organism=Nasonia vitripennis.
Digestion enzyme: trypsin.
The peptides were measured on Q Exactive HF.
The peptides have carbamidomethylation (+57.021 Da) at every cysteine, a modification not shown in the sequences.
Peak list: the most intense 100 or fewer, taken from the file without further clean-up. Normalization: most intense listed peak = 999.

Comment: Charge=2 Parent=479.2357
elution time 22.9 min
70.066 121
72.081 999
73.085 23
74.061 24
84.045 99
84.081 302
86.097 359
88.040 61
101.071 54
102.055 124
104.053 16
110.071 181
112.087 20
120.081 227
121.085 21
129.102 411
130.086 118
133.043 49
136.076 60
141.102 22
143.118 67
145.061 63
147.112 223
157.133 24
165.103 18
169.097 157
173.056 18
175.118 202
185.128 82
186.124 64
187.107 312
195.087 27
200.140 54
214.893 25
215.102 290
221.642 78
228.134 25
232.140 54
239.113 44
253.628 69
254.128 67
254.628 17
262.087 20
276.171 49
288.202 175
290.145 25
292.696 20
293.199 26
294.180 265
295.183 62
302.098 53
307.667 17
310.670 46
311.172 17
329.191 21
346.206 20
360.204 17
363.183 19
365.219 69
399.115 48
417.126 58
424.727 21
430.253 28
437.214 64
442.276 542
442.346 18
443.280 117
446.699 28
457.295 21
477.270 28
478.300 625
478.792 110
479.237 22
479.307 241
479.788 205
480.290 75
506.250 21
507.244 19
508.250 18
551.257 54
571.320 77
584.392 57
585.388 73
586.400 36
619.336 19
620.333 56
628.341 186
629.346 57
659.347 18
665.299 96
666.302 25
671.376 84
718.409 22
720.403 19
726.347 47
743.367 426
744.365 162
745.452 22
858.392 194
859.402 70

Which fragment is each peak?
immonium P at 70.066, immonium V at 72.081, immonium V M+1 at 73.085, immonium E-H2O at 84.045, immonium L/I at 86.097, immonium D at 88.040, immonium E at 102.055, immonium R-NH3 at 112.087, internal N[Deamidated]G-CO at 145.061, internal N[Deamidated]G at 173.056, y1 at 175.118, a2 at 187.107, b2 at 215.102, y4++ at 221.642, y2 at 232.140, internal N[Deamidated]GE at 302.098, y7-H2O++ at 363.183, internal DN[Deamidated]GE at 417.126, y4 at 442.276, y4 M+1 at 443.280, parent++ at 479.237, y5 at 571.320, y6 at 628.341, y6 M+1 at 629.346, y7-NH3 at 726.347, y7 at 743.367, y7 M+1 at 744.365, y8 at 858.392, y8 M+1 at 859.402

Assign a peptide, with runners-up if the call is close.
VDN[Deamidated]GEPLGR
Conf.: secure
Lower-ranked matches: none close

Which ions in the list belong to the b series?
b2.

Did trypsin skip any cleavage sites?
No.